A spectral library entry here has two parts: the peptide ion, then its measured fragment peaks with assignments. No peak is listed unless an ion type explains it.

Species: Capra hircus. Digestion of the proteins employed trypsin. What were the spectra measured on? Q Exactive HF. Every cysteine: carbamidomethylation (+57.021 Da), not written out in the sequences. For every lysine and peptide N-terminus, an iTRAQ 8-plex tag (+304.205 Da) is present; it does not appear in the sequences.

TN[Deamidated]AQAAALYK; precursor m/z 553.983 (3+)
101.071/35 = imm. Q
136.076/82 = imm. Y
143.081/10 = int. AA
305.213/23 = tag ion
406.256/30 = b1
451.314/100 = y1
521.283/84 = b2
592.319/66 = b3
614.377/80 = y2
720.378/81 = b4
727.461/18 = y3
763.420/10 = a5
791.415/58 = b5
798.501/11 = y4
862.450/38 = b6
933.487/33 = b7
Probability: 99%

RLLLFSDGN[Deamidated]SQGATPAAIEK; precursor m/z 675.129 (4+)
101.071/30 = imm. Q
169.097/60 = int. PA
240.134/57 = int. PAA
400.784/17 = b4++
451.313/63 = y1
474.320/24 = b5++
517.835/17 = b6++
562.346/17 = y2-H2O
575.347/71 = b7++
580.356/72 = y2
603.858/36 = b8++
661.371/100 = b9++
693.440/30 = y3
695.883/34 = b10-H2O++
704.888/36 = b10++
759.910/14 = b11-H2O++
764.476/27 = y4
768.918/22 = b11++
797.427/49 = b12++
800.561/24 = b4
835.513/15 = y5
932.567/31 = y6
947.626/15 = b5
1149.688/22 = b7
1321.734/16 = b9
Probability: 99%